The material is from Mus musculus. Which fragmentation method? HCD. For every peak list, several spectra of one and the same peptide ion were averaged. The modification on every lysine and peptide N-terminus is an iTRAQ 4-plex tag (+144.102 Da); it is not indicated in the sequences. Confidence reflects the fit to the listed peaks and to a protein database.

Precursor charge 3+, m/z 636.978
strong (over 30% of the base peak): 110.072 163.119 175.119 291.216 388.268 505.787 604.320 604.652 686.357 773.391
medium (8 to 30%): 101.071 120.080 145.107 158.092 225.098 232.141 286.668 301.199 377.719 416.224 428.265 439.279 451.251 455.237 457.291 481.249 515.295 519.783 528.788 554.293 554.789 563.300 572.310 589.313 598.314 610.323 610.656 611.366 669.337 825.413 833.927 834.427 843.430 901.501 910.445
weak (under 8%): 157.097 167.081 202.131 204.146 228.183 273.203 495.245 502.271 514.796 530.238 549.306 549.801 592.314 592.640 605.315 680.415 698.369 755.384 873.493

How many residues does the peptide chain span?
It contains 15 residues.

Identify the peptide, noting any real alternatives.
GVDRLS[Phospho]FHSPSAQQR
How sure: very high

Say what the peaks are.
[(110.072, "imm H"), (604.652, "precursor-H3PO4+++ isotope"), (686.357, "y6"), (604.320, "precursor-H3PO4+++"), (773.391, "y7"), (175.119, "y1"), (145.107, "tag ion"), (377.719, "b6-H3PO4++"), (519.783, "b8-H3PO4++"), (563.300, "b9-H3PO4++"), (416.224, "b3"), (301.199, "b2"), (120.080, "imm F"), (286.668, "b4++"), (910.445, "y8"), (669.337, "y6-NH3"), (101.071, "imm Q"), (451.251, "b7-H3PO4++"), (158.092, "y1-NH3"), (901.501, "b7-H3PO4"), (225.098, "internal-HS"), (698.369, "y12-H3PO4++"), (755.384, "y7-H2O"), (273.203, "a2"), (502.271, "y4"), (202.131, "b1")]

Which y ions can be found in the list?
y1, y4, y6, y7 and y8.